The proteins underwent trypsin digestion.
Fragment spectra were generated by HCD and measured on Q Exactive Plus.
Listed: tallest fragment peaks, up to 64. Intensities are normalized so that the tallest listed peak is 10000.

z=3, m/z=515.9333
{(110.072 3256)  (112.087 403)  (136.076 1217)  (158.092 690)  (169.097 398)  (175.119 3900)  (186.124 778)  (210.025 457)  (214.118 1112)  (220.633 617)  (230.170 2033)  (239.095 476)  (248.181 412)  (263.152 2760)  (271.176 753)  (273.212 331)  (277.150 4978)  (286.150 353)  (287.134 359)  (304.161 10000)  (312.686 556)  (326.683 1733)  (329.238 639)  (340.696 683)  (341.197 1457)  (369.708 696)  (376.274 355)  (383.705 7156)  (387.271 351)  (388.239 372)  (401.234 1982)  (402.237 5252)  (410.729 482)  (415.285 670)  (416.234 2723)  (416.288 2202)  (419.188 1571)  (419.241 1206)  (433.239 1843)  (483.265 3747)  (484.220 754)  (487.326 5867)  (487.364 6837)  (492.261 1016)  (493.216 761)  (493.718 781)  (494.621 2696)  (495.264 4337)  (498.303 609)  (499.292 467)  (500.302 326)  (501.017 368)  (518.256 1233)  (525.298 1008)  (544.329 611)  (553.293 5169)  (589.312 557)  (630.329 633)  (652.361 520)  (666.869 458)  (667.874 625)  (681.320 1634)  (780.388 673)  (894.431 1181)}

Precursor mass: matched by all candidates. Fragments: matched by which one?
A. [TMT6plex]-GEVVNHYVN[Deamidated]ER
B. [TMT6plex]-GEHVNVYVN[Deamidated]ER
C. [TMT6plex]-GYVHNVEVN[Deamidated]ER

The answer is B, [TMT6plex]-GEHVNVYVN[Deamidated]ER.

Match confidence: 99%
Peaks accounted for:
y2 304.161
b5++ 383.705
b3 553.293
b3++ 277.150
y1 175.119
immonium H 110.072
b2 416.234
whole tag 230.170
b6++ 433.239
b4++ 326.683
y5 681.320
y3 419.188
y4 518.256
immonium Y 136.076
y7 894.431
int VN 214.118
a3 525.298
int VN-CO 186.124
y1-NH3 158.092
y6 780.388
b4 652.361
immonium R-NH3 112.087
a2 388.239
y2-NH3 287.134
y2-H2O 286.150